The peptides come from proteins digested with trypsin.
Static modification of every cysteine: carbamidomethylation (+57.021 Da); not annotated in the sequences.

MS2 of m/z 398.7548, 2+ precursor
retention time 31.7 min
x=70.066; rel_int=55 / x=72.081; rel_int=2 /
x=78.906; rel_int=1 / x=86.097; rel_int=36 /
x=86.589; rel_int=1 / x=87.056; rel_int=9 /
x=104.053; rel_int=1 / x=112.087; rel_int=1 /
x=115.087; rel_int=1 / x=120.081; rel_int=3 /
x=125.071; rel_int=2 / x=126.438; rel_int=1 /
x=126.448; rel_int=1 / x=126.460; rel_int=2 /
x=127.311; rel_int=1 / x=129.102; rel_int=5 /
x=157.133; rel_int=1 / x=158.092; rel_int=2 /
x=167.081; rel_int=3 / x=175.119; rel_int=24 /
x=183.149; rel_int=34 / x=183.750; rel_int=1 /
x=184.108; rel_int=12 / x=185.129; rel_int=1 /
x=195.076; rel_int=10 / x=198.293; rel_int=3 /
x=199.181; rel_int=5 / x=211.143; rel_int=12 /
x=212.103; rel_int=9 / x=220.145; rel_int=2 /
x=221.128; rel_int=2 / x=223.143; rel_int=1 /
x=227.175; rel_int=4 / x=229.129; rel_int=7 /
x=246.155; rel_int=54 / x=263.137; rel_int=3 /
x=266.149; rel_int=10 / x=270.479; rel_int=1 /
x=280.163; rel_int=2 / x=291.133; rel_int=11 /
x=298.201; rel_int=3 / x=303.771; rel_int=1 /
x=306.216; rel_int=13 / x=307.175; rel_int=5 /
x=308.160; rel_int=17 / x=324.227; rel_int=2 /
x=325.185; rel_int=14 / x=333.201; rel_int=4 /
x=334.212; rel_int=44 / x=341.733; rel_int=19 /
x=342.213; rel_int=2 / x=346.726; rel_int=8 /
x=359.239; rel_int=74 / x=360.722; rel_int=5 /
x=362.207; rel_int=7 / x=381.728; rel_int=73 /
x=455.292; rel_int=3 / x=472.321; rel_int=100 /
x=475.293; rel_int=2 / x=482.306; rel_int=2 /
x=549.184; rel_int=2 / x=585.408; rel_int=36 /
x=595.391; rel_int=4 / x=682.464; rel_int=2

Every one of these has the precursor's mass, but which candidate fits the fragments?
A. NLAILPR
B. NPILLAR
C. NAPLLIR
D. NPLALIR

The peptide is NPILLAR (B). Tally of matched b and y ions: 3 for A, 9 for B, 4 for C and 7 for D.

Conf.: confident, 99%
What each peak is: 70.066 (imm P), 86.097 (imm L/I), 87.056 (a1), 112.087 (imm R-NH3), 157.133 (int LA-CO), 158.092 (y1-NH3), 175.119 (y1), 183.149 (int PI-CO), 184.108 (a2), 185.129 (int LA), 195.076 (b2-NH3), 199.181 (int IL-CO), 211.143 (int PI), 212.103 (b2), 227.175 (int IL), 229.129 (y2-NH3), 246.155 (y2), 307.175 (b3-H2O), 308.160 (b3-NH3), 324.227 (int PIL), 325.185 (b3), 341.733 (y6^2), 342.213 (y3-NH3), 359.239 (y3), 455.292 (y4-NH3), 472.321 (y4), 585.408 (y5), 682.464 (y6)